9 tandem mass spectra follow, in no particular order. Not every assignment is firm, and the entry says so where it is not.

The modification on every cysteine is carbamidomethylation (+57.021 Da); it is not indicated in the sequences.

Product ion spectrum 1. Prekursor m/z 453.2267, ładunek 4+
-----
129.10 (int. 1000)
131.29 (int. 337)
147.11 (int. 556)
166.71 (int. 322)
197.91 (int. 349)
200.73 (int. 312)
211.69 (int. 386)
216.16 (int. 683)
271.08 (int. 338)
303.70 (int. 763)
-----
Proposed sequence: no peptide assigned

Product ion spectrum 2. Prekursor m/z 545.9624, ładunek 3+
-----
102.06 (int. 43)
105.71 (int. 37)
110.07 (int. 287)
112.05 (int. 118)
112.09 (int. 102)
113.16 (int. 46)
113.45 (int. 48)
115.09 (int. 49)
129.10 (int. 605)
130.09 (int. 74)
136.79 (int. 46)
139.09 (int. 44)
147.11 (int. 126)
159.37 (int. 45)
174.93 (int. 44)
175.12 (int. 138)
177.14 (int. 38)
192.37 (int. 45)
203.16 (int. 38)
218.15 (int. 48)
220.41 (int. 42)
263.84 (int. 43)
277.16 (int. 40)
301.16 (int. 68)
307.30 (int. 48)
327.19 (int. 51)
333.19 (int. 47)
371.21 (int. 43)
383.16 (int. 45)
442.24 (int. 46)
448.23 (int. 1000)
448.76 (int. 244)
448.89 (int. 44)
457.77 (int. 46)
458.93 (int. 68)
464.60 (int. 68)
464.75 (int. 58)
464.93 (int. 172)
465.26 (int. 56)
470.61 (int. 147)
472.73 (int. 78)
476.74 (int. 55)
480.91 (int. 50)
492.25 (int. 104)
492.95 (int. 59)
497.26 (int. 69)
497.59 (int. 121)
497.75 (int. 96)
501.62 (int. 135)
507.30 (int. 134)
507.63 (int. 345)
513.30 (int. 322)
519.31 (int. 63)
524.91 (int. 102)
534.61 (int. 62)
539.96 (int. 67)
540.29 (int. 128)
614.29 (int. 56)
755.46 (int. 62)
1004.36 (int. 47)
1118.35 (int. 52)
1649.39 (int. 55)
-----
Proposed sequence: none found

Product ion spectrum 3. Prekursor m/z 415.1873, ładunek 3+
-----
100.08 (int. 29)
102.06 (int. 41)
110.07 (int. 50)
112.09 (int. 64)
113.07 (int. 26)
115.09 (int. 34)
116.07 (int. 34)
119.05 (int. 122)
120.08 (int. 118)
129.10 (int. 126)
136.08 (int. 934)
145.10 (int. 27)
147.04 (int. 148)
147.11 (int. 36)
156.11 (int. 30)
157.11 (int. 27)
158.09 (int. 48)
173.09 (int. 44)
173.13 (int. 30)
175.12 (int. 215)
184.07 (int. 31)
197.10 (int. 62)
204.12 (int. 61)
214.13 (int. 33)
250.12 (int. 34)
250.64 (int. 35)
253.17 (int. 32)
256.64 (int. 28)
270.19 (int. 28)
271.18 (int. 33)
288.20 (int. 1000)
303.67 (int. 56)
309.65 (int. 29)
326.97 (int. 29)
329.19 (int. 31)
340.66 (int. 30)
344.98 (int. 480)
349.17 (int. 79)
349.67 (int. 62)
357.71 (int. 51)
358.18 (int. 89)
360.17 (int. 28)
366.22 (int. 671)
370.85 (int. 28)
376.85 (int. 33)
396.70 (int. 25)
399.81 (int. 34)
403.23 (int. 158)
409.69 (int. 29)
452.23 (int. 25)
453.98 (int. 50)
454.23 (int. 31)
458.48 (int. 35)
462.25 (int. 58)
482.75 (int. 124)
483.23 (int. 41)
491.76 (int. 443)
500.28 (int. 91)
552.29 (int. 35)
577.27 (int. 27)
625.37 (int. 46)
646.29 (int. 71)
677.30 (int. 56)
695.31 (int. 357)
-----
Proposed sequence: YGRAES[Phospho]PDLR (0.99)
Ion assignments: [(102.06, "imm. E"), (112.09, "imm. R-NH3"), (136.08, "imm. Y"), (157.11, "y1-H2O"), (158.09, "y1-NH3"), (175.12, "y1"), (214.13, "GR internal"), (250.64, "y4++"), (270.19, "y2-H2O"), (271.18, "y2-NH3"), (288.20, "y2"), (360.17, "b3-NH3"), (403.23, "y3"), (491.76, "y9-H3PO4++"), (500.28, "y4"), (577.27, "b5"), (646.29, "b6-H3PO4")]

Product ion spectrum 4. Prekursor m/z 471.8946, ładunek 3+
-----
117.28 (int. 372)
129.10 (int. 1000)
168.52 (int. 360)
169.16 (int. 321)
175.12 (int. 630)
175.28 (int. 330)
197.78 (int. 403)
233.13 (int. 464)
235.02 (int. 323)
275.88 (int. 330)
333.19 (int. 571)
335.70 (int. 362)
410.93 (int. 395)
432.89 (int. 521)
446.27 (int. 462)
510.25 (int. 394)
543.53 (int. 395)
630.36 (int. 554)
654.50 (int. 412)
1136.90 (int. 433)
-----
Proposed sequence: not identified

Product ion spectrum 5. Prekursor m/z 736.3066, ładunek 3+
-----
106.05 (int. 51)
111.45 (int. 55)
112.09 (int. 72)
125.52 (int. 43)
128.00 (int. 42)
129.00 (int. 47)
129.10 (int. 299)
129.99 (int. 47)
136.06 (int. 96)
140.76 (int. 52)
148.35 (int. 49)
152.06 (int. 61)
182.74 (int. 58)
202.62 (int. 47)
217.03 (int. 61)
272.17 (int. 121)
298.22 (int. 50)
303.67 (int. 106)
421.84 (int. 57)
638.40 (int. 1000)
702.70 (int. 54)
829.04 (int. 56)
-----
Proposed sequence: no peptide assigned

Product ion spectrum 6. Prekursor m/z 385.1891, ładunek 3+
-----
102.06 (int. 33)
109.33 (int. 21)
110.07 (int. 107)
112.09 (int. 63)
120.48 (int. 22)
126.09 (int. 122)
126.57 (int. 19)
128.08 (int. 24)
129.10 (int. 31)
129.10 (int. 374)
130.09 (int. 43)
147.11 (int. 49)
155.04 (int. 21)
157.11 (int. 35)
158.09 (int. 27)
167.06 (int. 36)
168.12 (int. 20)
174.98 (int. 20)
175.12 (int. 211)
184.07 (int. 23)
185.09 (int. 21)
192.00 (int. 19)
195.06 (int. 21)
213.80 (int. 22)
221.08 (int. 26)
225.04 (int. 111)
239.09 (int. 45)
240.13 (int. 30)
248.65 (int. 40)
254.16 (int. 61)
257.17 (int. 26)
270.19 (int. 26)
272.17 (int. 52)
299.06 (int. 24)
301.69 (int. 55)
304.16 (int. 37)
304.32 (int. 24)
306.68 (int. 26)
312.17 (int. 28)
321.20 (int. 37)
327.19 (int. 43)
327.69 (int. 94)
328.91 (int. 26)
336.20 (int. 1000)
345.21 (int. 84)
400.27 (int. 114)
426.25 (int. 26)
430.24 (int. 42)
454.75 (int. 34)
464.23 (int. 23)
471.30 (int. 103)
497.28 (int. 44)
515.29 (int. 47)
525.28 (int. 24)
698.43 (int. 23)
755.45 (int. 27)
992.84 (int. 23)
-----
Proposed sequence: unknown

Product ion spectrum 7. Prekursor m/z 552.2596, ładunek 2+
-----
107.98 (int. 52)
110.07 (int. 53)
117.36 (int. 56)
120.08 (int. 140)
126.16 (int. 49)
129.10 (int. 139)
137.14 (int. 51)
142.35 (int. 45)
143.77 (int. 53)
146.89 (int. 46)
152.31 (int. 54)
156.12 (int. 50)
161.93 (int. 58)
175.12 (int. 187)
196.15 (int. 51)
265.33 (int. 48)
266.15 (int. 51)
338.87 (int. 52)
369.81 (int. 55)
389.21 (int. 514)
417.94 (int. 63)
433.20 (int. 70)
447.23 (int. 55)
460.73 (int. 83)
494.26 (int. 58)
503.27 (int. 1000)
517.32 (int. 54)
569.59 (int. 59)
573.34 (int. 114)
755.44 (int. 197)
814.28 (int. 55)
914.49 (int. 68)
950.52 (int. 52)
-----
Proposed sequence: unknown

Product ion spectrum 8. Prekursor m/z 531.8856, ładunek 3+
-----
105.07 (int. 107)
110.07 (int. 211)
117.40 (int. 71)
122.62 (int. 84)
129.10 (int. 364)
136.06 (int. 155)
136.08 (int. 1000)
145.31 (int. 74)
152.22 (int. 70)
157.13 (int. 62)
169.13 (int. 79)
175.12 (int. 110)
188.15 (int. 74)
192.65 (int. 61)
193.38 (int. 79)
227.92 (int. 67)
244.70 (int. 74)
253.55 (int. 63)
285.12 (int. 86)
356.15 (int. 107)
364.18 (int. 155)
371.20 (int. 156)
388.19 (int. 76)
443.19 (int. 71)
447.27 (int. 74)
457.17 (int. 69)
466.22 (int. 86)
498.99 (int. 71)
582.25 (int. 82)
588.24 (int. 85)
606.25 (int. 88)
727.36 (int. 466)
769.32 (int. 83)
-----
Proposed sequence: S[Phospho]QSASYYPVCHSK (0.60) or SQS[Phospho]ASYYPVCHSK (0.20) or SQSAS[Phospho]YYPVCHSK (0.10) or SQSASYY[Phospho]PVCHSK (0.05)
The fragments leave the site open.
Ion assignments (best match): [(110.07, "imm. H"), (129.10, "y1-H2O"), (136.08, "imm. Y"), (285.12, "b3-H3PO4"), (356.15, "b4-H3PO4"), (364.18, "y6++"), (371.20, "y3"), (443.19, "b5-H3PO4"), (606.25, "b6-H3PO4"), (727.36, "y6"), (769.32, "b7-H3PO4")]

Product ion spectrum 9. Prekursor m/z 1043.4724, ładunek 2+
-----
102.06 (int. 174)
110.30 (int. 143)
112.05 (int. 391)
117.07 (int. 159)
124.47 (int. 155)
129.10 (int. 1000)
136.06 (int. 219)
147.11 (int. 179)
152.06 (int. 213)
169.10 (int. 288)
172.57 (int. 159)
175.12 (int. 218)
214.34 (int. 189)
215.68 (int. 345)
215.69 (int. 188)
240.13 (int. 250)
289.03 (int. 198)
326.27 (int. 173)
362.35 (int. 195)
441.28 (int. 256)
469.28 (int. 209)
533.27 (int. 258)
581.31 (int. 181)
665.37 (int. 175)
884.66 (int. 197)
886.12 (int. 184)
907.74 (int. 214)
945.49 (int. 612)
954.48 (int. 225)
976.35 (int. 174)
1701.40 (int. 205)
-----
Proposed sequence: none found

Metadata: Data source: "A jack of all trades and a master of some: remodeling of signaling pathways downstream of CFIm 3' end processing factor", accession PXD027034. Taxonomy: Homo sapiens. Spectrometer: Q Exactive HF.